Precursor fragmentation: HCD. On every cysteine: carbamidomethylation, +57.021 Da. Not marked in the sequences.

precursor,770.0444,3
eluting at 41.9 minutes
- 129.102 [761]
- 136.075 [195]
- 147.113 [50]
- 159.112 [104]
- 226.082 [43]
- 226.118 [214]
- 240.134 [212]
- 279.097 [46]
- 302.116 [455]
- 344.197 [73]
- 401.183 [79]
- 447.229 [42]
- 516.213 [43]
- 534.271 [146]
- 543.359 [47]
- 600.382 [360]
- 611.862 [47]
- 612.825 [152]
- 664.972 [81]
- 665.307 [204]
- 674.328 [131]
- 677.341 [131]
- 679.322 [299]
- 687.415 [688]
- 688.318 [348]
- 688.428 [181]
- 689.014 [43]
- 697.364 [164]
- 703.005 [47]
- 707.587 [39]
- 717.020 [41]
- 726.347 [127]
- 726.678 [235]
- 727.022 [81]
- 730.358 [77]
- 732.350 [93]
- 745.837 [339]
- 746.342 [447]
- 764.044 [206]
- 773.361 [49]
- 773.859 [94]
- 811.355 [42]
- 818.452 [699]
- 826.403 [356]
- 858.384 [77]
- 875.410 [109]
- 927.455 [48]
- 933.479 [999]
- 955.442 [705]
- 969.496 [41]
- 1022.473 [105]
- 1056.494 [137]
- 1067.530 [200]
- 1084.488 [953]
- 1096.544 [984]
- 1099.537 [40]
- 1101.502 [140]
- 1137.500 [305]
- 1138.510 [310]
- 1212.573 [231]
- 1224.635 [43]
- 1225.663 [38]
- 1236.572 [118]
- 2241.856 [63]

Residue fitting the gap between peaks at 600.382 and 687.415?
Gap 87.033: serine (S), residue mass 87.032.

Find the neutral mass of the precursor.
The neutral mass is 2307.111 Da, from (m/z − 1.00728) × 3.

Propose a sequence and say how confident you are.
[Acetyl]-SNPRSLEEEKYDMSGARLAL
How sure: 0.99

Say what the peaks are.
933.479 y9, 1096.544 y10, 1084.488 b9, 955.442 b8, 818.452 y8, 687.415 y7, 746.342 b12^2 iso1, 600.382 y6, 826.403 b7, 688.318 b11^2, 745.837 b12^2, 679.322 b11-H2O^2, 1212.573 b10, 764.044 prec-H2O^3, 136.075 imm Y, 697.364 b6, 612.825 y11^2, 1056.494 a9, 677.341 y12^2, 927.455 a8, 543.359 y5, 279.097 int. YD, 689.014 y18^3, 226.082 b2-H2O, 1224.635 y11, 811.355 b13^2